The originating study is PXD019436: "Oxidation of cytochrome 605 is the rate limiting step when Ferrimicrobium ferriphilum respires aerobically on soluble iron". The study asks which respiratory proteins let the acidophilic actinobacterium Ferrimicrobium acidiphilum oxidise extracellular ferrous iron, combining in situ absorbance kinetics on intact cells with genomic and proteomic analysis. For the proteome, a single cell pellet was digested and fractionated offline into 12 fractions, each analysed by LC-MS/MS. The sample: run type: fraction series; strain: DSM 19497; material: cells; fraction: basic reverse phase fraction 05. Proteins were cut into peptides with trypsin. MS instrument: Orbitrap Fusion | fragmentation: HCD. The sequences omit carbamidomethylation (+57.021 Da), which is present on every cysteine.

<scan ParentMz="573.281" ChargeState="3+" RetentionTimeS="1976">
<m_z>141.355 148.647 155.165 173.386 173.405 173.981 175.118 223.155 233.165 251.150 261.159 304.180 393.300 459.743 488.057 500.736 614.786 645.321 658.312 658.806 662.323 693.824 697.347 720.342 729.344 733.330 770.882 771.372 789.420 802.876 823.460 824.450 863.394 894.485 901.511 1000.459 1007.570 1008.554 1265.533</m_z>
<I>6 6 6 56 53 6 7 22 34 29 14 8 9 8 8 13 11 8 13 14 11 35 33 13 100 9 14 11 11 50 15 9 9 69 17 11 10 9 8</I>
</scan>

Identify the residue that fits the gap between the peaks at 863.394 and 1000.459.
A difference of 137.065 is observed; it matches histidine (H), residue mass 137.059.

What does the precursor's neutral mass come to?
The calculation (m/z − 1.00728) × 3 returns 1716.821 Da.

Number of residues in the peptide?
A total of 14 residues.

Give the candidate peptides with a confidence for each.
IFAASLDHAM(+15.99)WFHR
How sure: almost certain

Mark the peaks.
y1 175.118
a2 233.165
b2 261.159
y7++ 500.736
y9++ 614.786
y4 645.321
y10++ 658.312
y11++ 693.824
y12-CH4SO++ 697.347
y12-H2O++ 720.342
y12++ 729.344
y13-CH4SO++ 770.882
y13++ 802.876
y6 863.394
y7 1000.459